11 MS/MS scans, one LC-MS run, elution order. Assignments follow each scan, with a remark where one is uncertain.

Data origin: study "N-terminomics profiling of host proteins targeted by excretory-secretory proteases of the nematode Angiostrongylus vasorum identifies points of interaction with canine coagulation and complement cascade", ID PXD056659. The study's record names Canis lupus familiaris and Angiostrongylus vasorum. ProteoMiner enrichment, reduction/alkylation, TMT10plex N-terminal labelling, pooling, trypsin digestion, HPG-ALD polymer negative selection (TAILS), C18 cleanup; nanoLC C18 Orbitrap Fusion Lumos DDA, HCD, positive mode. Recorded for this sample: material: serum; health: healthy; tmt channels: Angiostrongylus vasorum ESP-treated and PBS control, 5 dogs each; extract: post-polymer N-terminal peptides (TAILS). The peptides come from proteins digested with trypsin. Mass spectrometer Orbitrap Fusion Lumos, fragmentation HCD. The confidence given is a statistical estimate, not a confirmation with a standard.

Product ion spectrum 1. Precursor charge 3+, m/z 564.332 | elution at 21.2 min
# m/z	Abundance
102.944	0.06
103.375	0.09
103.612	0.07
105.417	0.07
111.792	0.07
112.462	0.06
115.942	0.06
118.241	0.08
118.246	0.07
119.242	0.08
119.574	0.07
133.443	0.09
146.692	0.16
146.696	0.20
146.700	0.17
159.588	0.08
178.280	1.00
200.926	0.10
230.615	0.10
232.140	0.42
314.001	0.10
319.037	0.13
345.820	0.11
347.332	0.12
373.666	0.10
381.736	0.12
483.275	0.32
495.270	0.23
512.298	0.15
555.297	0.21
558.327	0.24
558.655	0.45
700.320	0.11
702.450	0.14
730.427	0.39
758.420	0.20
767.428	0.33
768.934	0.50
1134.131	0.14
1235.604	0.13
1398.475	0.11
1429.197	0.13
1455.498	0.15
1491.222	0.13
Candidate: not identified
Observed mass: 1689.974 Da

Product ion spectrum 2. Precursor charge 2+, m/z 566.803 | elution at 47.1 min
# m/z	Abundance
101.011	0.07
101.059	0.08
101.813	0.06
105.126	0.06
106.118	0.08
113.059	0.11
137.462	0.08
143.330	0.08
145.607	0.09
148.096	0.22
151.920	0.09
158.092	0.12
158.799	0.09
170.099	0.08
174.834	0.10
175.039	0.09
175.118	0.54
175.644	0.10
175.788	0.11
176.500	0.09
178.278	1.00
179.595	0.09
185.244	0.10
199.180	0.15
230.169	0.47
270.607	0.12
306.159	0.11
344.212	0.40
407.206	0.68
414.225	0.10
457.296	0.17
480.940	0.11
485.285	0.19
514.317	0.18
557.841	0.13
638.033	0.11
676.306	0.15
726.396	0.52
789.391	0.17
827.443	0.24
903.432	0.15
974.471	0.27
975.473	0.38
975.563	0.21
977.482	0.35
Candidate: (+229.16)-NIGPDTMR [high]
Cleavages seen: 6 of 7
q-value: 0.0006
Observed mass: 1131.591 Da
Matched peaks: 158.092 [y1-NH3], 175.118 [y1], 230.169 [cleaved tag], 306.159 [y2], 344.212 [b1], 407.206 [y3], 457.296 [b2], 514.317 [b3], 676.306 [y6], 726.396 [b5], 789.391 [y7], 827.443 [b6]

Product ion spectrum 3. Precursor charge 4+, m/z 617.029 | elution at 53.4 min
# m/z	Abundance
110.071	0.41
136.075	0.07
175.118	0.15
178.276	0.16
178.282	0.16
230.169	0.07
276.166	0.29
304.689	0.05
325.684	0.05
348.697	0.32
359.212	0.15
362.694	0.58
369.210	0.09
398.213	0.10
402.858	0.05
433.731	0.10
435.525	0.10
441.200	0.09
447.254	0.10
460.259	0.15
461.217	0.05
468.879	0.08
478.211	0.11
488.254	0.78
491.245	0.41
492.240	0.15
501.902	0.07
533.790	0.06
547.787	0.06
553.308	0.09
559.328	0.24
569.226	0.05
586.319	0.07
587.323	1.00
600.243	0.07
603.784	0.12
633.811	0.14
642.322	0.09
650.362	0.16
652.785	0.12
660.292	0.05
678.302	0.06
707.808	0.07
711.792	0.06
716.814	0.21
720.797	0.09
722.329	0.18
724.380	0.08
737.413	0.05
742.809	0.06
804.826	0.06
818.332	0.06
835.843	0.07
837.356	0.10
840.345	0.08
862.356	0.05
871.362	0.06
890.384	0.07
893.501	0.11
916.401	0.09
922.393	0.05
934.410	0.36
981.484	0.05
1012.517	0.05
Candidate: (+229.16)-EEVHAADLGDQVPDTESETR with a calcium ion in place of two protons (+37.947 Da) (unlocalised) [fairly high]
Observed mass: 2464.087 Da
Matched peaks: 110.071 [immonium H], 175.118 [y1], 230.169 [cleaved tag], 276.166 [y2], 359.212 [b1], 362.694 [b4++], 398.213 [b5++], 433.731 [b6++], 460.259 [a2], 488.254 [b2], 491.245 [b7++], 492.240 [y4], 547.787 [b8++], 559.328 [a3], 587.323 [b3], 652.785 [b10++], 707.808 [b11-H2O++], 716.814 [b11++], 722.329 [y6], 724.380 [b4], 742.809 [y13++], 835.843 [y15++], 837.356 [y7], 862.356 [y16-H2O++], 871.362 [y16++], 916.401 [y8-H2O], 934.410 [y8], 981.484 [b7]

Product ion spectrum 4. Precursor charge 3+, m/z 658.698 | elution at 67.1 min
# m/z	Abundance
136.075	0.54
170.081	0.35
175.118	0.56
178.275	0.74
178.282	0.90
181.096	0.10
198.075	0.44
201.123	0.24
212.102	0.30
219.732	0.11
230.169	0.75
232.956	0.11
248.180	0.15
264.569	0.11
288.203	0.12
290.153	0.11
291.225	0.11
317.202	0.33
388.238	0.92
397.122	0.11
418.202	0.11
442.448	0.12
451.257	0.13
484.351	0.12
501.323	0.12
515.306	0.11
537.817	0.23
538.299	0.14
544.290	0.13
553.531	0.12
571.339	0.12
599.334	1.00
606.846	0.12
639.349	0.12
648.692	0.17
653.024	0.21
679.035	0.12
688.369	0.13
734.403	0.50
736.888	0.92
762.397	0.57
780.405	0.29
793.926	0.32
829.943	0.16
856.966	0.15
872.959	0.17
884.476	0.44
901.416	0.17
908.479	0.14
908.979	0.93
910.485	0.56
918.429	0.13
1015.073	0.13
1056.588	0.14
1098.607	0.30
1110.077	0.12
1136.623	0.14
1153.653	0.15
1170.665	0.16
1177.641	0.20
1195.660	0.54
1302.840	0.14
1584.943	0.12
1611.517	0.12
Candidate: (+229.16)-SAPNYPTISRPLIC(+57.02)R [fairly high]
Cleavages seen: 6 of 14
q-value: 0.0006
Observed mass: 1973.072 Da
Matched peaks: 136.075 [immonium Y], 175.118 [y1], 230.169 [cleaved tag], 317.202 [b1], 388.238 [b2], 451.257 [y7++], 544.290 [y4-NH3], 571.339 [a4], 599.334 [b4], 606.846 [y10++], 653.024 [parent-NH3+++], 734.403 [a5], 736.888 [y12-NH3++], 762.397 [b5], 793.926 [y13++], 884.476 [y7-NH3], 1098.607 [y9-NH3], 1195.660 [y10-NH3]

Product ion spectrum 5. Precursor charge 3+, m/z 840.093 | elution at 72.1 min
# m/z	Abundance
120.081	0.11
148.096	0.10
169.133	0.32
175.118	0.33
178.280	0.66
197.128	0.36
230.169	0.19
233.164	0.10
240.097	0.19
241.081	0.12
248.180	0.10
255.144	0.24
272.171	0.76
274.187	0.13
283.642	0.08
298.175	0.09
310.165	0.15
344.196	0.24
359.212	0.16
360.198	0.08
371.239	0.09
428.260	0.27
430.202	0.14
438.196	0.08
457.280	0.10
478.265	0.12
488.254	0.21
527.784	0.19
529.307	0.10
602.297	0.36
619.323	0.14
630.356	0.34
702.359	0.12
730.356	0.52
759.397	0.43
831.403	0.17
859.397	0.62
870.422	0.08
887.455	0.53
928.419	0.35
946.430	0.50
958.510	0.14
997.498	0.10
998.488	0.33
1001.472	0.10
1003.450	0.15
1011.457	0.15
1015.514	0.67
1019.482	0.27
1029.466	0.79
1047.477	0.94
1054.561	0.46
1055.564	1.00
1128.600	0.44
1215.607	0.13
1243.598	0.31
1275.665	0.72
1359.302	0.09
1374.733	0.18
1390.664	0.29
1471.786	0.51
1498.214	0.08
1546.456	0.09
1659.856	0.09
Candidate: (+229.16)-EEC(+57.02)SISLC(+57.02)GQQGGVTVPLTPR isolated at M+1 [very low]
Observed mass: 2517.257 Da (M+1 peak)
Matched peaks: 175.118 [y1], 230.169 [cleaved tag], 255.144 [y2-NH3], 272.171 [y2], 359.212 [b1], 488.254 [b2], 1015.514 [y19++]

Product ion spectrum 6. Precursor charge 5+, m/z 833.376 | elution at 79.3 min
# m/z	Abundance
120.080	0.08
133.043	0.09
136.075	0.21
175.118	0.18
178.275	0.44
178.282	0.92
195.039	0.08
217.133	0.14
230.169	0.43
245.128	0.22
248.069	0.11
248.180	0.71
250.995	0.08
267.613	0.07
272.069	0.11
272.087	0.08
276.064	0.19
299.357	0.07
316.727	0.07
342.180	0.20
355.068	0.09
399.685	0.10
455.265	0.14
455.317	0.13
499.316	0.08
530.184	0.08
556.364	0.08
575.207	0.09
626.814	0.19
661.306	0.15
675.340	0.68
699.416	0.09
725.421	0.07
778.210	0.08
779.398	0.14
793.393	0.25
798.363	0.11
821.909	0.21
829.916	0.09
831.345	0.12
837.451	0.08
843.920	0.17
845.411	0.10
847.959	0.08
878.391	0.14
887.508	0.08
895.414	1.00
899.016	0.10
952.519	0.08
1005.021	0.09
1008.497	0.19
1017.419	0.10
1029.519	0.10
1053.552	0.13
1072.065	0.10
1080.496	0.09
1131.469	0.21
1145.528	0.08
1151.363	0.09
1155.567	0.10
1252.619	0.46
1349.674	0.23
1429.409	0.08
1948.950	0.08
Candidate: (+229.16)-C(+57.02)Q(-17.03)GDGTWNPK(+229.16)TPTC(+57.02)DESC(+57.02)DYPPFLPHGYHER [very low]
Observed mass: 4161.844 Da
Matched peaks: 120.080 [immonium F], 133.043 [immonium C(cam)], 136.075 [immonium Y], 175.118 [y1], 217.133 [int. PF-CO], 230.169 [cleaved tag], 245.128 [int. PF], 248.069 [int. SC(+57.02)], 276.064 [int. C(+57.02)D], 342.180 [int. PPF], 399.685 [y6++], 455.265 [int. PPFL], 455.317 [int. PK(+229.16)], 556.364 [int. PK(+229.16)T], 626.814 [y10++], 661.306 [y5], 675.340 [y11++], 793.393 [b10++], 798.363 [y6], 831.345 [b6], 843.920 [b11++], 878.391 [y7-NH3], 895.414 [y7], 1008.497 [y8], 1017.419 [b7], 1080.496 [b15++], 1131.469 [b8], 1155.567 [y9], 1252.619 [y10], 1349.674 [y11]

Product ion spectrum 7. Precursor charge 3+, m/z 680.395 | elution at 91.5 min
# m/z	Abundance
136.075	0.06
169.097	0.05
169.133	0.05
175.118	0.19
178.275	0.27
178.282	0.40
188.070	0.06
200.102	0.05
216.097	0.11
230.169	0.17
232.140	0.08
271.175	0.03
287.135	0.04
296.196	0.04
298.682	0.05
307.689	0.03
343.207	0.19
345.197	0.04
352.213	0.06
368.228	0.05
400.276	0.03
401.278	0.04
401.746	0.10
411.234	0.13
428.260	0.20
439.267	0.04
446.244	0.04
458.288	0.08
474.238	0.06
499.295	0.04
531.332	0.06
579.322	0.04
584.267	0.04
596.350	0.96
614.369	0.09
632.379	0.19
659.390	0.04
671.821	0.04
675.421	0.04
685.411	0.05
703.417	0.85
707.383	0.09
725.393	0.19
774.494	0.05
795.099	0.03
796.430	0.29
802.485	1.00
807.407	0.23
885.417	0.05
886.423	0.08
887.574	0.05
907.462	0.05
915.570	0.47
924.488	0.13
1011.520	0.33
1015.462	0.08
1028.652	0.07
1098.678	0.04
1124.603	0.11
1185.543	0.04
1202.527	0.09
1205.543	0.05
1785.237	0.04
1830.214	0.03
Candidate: (+229.16)-SLTTAVLLSQAEPAPVGR [high]
Cleavages seen: 14 of 17
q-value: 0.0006
Observed mass: 2038.163 Da
Matched peaks: 169.097 [int. PA], 175.118 [y1], 200.102 [int. QA], 216.097 [int. SQ], 230.169 [cleaved tag], 232.140 [y2], 287.135 [int. SQA], 298.682 [y6++], 411.234 [y4-NH3], 428.260 [y4], 499.295 [y5], 531.332 [b3], 579.322 [y6-NH3], 596.350 [y6], 614.369 [b4-H2O], 632.379 [b4], 675.421 [a5], 685.411 [b5-H2O], 703.417 [b5], 707.383 [y7-H2O], 725.393 [y7], 774.494 [a6], 796.430 [y8], 802.485 [b6], 887.574 [a7], 907.462 [y9-NH3], 915.570 [b7], 924.488 [y9], 1011.520 [y10], 1028.652 [b8], 1124.603 [y11]

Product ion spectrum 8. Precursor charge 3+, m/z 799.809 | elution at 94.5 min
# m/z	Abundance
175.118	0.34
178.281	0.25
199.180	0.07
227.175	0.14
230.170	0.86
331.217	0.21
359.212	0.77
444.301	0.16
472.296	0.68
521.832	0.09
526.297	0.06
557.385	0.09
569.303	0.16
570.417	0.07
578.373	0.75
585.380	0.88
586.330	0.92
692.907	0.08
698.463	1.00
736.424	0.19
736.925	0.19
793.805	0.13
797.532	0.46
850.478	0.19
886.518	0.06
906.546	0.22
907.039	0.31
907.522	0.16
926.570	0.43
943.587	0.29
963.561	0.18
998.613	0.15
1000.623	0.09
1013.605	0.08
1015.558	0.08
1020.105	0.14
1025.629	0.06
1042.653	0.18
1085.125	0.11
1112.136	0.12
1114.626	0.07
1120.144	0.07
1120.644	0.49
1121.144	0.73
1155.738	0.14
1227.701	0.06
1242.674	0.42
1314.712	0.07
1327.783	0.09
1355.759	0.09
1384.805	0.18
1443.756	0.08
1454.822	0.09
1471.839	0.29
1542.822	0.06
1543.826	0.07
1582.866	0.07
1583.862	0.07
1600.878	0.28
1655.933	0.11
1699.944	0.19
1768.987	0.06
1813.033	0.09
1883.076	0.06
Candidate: (+229.16)-EINLNNMK(+229.16)RTPIPQIR isolated at M+2 [medium]
Observed mass: 2396.405 Da (M+2 peak)
Matched peaks: 175.118 [y1], 230.170 [cleaved tag], 331.217 [a1], 359.212 [b1], 444.301 [a2], 472.296 [b2], 1655.933 [b10-NH3], 1883.076 [b12]

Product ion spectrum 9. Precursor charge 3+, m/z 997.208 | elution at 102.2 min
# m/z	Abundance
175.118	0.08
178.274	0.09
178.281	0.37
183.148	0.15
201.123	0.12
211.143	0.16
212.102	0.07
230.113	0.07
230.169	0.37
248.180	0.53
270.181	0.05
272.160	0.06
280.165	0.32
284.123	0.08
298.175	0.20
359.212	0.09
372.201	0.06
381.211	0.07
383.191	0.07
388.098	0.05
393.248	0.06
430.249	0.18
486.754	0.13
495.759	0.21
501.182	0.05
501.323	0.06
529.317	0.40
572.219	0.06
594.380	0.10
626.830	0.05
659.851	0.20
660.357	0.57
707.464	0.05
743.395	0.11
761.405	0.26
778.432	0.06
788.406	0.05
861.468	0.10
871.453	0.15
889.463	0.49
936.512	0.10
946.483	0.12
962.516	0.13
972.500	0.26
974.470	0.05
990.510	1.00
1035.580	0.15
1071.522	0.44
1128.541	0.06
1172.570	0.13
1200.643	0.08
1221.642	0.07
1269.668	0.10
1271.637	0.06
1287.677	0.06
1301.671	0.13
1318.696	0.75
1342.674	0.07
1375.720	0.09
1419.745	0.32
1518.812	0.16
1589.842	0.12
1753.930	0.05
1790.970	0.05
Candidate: unassigned
Observed mass: 2988.602 Da

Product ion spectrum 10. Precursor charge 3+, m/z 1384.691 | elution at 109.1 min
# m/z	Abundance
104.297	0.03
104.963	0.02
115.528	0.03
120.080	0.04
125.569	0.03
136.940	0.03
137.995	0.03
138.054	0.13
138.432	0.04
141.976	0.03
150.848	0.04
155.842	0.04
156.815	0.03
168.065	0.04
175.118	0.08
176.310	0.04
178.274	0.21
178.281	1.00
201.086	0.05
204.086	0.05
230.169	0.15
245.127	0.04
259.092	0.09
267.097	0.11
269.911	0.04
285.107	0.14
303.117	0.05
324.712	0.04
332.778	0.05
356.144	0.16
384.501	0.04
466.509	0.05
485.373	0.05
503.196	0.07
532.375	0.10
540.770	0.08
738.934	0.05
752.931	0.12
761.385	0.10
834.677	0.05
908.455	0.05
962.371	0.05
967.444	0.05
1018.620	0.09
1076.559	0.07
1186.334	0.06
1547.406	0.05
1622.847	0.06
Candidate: (+229.16)-TTAEEFQPFFNEK(+100.02)TFGAGEADC(+57.02)GLRPLFEK(+229.16)R isolated at M+1 [low]
Observed mass: 4151.051 Da (M+1 peak)
Matched peaks: 120.080 [immonium F], 175.118 [y1], 230.169 [cleaved tag], 532.375 [y2], 752.931 [y10++], 761.385 [b5], 908.455 [b6], 1018.620 [y6], 1076.559 [y17++]

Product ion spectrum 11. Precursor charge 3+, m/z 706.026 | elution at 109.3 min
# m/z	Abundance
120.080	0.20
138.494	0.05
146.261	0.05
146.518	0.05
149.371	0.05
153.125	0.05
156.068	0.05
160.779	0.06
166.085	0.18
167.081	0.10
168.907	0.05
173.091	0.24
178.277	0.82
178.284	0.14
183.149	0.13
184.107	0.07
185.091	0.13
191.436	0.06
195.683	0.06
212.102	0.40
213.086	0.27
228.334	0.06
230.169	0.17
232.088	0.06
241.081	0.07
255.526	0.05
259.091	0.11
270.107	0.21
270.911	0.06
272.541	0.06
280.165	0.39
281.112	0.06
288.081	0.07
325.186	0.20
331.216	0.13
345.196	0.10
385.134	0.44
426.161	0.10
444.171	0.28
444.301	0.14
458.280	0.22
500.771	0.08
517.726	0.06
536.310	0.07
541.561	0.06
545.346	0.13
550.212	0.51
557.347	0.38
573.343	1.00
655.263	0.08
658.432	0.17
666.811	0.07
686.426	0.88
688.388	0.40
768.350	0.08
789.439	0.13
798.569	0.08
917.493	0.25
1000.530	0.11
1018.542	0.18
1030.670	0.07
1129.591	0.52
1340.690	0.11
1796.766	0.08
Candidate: (+229.16)-TLEIPGSSDPNIIPDGDF [high]
Cleavages seen: 9 of 17
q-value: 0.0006
Observed mass: 2115.056 Da
Matched peaks: 120.080 [immonium F], 166.085 [y1], 230.169 [cleaved tag], 270.107 [int. PDG], 281.112 [y2], 288.081 [int. DGD], 325.186 [int. PNI], 331.216 [b1], 385.134 [int. PDGD], 444.171 [int. PGSSD], 444.301 [b2], 545.346 [a3], 550.212 [y5], 573.343 [b3], 658.432 [a4], 686.426 [b4], 1129.591 [b9], 1340.690 [b11]